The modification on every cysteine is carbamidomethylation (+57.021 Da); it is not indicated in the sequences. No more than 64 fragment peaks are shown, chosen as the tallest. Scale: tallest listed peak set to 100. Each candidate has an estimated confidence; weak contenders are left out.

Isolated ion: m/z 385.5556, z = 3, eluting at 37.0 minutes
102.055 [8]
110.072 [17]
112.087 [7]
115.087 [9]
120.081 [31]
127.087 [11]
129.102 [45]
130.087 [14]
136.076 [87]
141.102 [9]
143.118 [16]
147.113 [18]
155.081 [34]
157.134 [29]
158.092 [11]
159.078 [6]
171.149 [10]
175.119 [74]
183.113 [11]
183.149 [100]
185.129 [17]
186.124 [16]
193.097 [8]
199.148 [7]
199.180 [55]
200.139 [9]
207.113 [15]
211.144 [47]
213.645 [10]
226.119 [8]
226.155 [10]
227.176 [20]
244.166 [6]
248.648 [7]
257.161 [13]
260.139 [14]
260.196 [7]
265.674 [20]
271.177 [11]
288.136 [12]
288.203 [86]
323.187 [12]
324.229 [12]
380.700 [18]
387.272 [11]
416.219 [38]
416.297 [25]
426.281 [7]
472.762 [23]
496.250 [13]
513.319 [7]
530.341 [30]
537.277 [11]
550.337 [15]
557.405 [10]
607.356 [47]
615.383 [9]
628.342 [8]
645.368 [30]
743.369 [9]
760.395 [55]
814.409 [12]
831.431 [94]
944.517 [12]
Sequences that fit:
* PLLADDNKLR (prob. 0.99)
Modified residues: none
Share of listed intensity explained: 61%
Cleavages seen: 8 of 9
Source protein: Arylacetamide deacetylase (AADAC, P22760)
Protein positions: 321-330
Species: Homo sapiens
Assignments: y1 at 175.119 | y2 at 288.203 | y3 at 416.297 | y4 at 530.341 | y4++ at 265.674 | y5 at 645.368 | y5++ at 323.187 | y6 at 760.395 | y6++ at 380.700 | y7 at 831.431 | y7++ at 416.219 | y8 at 944.517 | y8++ at 472.762 | b2 at 211.144 | b3 at 324.229 | y1-NH3 at 158.092 | y2-NH3 at 271.177 | y3-NH3++ at 200.139 | y4-NH3 at 513.319 | y4-NH3++ at 257.161 | y5-NH3 at 628.342 | y6-NH3 at 743.369 | y7-NH3 at 814.409 | a2 at 183.149 | int LA-CO at 157.134 | int LA at 185.129 | int LL-CO at 199.180 | int LL at 227.176 | immonium R-NH3 at 112.087

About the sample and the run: Sample: Homo sapiens. The fragmentation method was HCD.